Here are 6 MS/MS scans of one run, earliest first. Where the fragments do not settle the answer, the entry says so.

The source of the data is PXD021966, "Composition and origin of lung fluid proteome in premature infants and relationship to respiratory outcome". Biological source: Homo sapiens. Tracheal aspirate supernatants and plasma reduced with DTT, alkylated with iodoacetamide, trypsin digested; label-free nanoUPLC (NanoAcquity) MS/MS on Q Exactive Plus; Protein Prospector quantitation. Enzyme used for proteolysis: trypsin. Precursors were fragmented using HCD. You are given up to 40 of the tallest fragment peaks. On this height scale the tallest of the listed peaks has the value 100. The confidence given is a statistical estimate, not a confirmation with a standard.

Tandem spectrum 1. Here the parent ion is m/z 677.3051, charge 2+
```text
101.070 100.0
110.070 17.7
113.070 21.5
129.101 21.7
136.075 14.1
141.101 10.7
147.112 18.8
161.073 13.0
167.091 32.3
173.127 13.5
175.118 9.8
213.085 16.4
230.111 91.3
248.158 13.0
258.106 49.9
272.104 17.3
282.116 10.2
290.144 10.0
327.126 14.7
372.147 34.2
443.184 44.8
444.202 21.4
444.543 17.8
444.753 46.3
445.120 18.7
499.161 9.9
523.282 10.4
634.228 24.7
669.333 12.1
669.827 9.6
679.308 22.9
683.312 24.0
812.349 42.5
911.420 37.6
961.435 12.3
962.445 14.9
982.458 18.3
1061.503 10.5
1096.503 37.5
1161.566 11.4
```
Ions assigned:
ion	m/z
y1 +K	147.112
y2 +T	248.158
y4 +FQ	523.282
y5 +C[Carbamidomethyl]	683.312
y6 +E	812.349
y7 +V	911.420
y8 +A	982.458
y9 +N	1096.503
b2 +[Carbamidomethyl]-AE	258.106
b3 +N	372.147
b4 +A	443.184
y1-H2O	129.101
a1	101.070
a2	230.111
Peptide: [Carbamidomethyl]-AENAVEC[Carbamidomethyl]FQTK [25%] / AE[Carbamidomethyl]NAVEC[Carbamidomethyl]FQTK [15%] / none of these [60%]
Localization is not certain.

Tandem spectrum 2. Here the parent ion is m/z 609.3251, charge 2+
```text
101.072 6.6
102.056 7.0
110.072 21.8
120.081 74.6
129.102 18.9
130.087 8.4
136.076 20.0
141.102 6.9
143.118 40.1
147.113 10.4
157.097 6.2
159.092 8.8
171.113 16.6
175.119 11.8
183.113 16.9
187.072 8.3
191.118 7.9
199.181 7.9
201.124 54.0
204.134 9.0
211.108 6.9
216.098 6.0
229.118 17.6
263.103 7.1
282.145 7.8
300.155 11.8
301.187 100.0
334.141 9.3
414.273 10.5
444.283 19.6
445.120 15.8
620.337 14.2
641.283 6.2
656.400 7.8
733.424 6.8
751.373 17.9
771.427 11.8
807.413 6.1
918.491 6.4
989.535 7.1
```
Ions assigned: none made
Peptide: unassigned

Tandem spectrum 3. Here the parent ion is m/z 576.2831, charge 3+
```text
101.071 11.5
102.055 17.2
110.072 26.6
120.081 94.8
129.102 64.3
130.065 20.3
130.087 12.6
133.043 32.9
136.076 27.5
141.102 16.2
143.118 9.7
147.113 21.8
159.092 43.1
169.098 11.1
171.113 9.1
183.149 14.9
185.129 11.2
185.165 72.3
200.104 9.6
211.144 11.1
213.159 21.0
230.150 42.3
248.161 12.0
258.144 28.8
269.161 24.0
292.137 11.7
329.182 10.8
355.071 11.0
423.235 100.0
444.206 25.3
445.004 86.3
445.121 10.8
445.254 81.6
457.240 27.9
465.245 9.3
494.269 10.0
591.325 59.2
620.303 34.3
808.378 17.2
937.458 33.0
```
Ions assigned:
ion	m/z
y2 +HL	269.161
y4 +PG	423.235
y5 +A	494.269
y6 +P	591.325
y8 +GC[Carbamidomethyl]	808.378
b2 +[Carbamidomethyl]-SI	258.144
b3 +A	329.182
b4 +Q	457.240
b5 +Y	620.303
a2	230.150
immonium Q	101.071
immonium H	110.072
immonium C(cam)	133.043
immonium Y	136.076
immonium W	159.092
Peptide: [Carbamidomethyl]-SIAQYWLGC[Carbamidomethyl]PAPGHL [70%] / none of these [30%]

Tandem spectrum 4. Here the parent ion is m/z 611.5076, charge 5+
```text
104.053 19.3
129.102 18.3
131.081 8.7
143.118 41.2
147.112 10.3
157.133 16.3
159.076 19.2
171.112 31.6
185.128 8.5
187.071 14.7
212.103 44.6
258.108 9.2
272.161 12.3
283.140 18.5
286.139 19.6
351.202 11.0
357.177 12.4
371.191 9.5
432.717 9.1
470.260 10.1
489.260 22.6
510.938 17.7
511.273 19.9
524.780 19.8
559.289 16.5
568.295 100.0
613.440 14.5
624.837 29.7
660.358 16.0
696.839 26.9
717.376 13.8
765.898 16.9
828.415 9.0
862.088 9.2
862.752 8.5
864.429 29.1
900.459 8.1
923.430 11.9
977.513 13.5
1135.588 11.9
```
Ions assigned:
ion	m/z
y1 +K	147.112
y7	864.429
y7²⁺	432.717
y8 +L	977.513
y8²⁺	489.260
y9²⁺ +A	524.780
y10 +S	1135.588
y10²⁺	568.295
y11²⁺ +L	624.837
y12²⁺ +A	660.358
y13²⁺ +N	717.376
y14²⁺ +P	765.898
y14³⁺	510.938
y24³⁺	862.088
b2 +VA	171.112
b3 +D	286.139
b4 +A	357.177
b5 +L	470.260
b14²⁺	696.839
y1-H2O	129.102
y10-H2O²⁺	559.289
a2	143.118
int. SA-CO	131.081
int. AL-CO	157.133
int. SA	159.076
int. AL	185.128
int. AD	187.071
int. PN	212.103
int. ADA	258.108
int. ALS	272.161
int. PNA	283.140
int. ADAL	371.191
immonium M	104.053
y14³⁺ isotope	511.273
Peptide: VADALTNAVAHVDDMPNALSALSDLHAH[Carbamidomethyl]K [30%] / VADALTNAVAHVDDMPNALSALSDLH[Carbamidomethyl]AHK [30%] / VADALTNAVAHVDDMPNALSALSD[Carbamidomethyl]LHAHK [10%] / none of these [30%]
Localization is not certain.

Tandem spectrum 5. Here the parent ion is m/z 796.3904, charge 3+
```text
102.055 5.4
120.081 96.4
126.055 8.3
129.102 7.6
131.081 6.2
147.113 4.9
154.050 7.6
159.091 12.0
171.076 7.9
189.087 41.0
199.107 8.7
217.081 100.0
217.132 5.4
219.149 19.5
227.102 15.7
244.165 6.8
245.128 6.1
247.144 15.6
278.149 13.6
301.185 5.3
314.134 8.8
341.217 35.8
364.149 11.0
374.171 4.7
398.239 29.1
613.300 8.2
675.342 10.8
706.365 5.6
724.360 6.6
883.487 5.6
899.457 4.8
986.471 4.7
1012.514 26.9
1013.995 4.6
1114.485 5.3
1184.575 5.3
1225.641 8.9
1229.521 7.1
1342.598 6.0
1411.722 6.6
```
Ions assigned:
ion	m/z
y1 +K	147.113
y2 +P	244.165
y3 +P	341.217
y7	883.487
y10 +NVE	1225.641
y11 +W	1411.722
y11²⁺	706.365
y14²⁺ +SWL	899.457
y16³⁺ +PE	675.342
y17³⁺ +F	724.360
b2 +SE	217.081
b3 +F	364.149
y1-H2O	129.102
a2	189.087
int. PE-CO	199.107
int. FP-CO	217.132
int. PE	227.102
int. FP	245.128
int. PES	314.134
int. EFP	374.171
int. PESWL	613.300
immonium E	102.055
immonium F	120.081
immonium W	159.091
Peptide: SEFPESWLWNVEDLKE[Carbamidomethyl]PPK [25%] / SEFPESWLWNVED[Carbamidomethyl]LKEPPK [25%] / SEFPESWLWNVEDLK[Carbamidomethyl]EPPK [20%] / none of these [30%]
Localization is not certain.

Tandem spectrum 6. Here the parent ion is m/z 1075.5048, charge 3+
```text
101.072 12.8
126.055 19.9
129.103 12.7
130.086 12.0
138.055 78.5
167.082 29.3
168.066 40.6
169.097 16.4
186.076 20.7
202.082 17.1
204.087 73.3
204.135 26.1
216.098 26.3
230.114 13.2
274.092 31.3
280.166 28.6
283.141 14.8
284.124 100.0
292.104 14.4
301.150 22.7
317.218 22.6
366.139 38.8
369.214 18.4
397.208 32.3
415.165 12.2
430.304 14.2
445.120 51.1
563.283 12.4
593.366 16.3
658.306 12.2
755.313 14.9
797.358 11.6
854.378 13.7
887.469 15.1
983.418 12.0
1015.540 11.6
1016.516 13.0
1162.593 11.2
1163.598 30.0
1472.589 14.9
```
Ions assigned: none made
Peptide: no confident match